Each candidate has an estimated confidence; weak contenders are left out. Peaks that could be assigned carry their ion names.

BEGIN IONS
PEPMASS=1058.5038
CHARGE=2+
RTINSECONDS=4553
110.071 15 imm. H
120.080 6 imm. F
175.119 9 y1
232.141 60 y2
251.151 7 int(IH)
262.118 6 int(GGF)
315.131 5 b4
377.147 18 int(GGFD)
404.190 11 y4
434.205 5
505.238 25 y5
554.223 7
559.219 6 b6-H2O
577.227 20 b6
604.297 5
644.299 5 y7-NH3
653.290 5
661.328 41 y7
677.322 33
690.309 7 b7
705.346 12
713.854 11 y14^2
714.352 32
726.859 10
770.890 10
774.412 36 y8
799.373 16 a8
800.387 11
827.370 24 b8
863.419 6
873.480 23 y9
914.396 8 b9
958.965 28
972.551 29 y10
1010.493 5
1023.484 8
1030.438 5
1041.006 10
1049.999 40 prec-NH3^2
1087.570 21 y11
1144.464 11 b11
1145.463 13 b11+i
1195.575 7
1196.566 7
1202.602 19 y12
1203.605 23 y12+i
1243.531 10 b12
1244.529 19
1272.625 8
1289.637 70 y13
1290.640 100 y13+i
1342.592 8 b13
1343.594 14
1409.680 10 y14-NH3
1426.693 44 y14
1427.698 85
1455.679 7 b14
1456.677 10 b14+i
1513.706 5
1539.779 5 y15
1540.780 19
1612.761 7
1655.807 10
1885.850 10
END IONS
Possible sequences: {"AEGGFDIHSDDVVLGVTGDGR": "99%"}
PTMs: none
Calculated mass: 2114.9869 Da
Intensity explained: 67%
Protein's organism: Toxoplasma gondii

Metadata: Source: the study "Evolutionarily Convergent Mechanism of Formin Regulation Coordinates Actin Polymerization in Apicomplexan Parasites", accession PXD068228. Source species: Toxoplasma gondii ME49. The sample: strain: ME49; extract: in-gel tryptic digest. Proteins were digested with trypsin. For these measurements the instrument was Orbitrap Eclipse.